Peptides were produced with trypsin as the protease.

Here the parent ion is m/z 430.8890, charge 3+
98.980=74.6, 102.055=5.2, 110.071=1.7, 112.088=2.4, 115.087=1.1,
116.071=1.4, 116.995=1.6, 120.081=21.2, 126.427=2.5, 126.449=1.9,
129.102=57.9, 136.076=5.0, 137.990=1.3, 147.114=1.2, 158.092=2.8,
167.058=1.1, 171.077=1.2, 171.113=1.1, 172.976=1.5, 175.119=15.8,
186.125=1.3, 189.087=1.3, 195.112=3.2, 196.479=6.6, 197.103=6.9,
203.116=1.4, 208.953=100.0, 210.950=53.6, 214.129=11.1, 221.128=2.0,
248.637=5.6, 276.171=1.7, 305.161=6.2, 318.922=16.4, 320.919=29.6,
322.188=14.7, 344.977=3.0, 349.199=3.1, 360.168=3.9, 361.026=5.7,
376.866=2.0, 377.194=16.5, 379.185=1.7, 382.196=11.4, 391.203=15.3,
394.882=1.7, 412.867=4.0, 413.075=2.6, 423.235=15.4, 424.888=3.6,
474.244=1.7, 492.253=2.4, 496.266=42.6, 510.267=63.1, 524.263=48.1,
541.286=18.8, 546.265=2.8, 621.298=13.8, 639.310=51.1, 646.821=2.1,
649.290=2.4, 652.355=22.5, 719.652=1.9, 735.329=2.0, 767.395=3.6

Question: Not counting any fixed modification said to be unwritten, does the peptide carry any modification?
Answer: No, none to report.

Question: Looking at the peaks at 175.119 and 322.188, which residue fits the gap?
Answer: Difference 147.069, in line with phenylalanine (F) (residue mass 147.068).

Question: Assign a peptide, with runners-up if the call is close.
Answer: GRYFKESTFR 0.90

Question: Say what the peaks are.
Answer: imm. E at 102.055, imm. R-NH3 at 112.088, imm. F at 120.081, imm. Y at 136.076, y1-NH3 at 158.092, int(ST-H2O) at 171.077, y1 at 175.119, int(ST) at 189.087, b2-NH3 at 197.103, y3-H2O++ at 203.116, b2 at 214.129, int(FK) at 276.171, y2-NH3 at 305.161, y2 at 322.188, a3 at 349.199, b3-NH3 at 360.168, b3 at 377.194, b6-H2O++ at 382.196, b6++ at 391.203, y3 at 423.235, parent-H2O+++ at 424.888, y4-H2O at 492.253, a4 at 496.266, y4 at 510.267, b4 at 524.263, y5-H2O at 621.298, y5 at 639.310, b5 at 652.355

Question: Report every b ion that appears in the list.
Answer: b2, b3, b4, b5 and b6.

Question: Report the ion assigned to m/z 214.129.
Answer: At m/z 214.129: b2, corresponding to the first 2 residues (GR), charge 1+.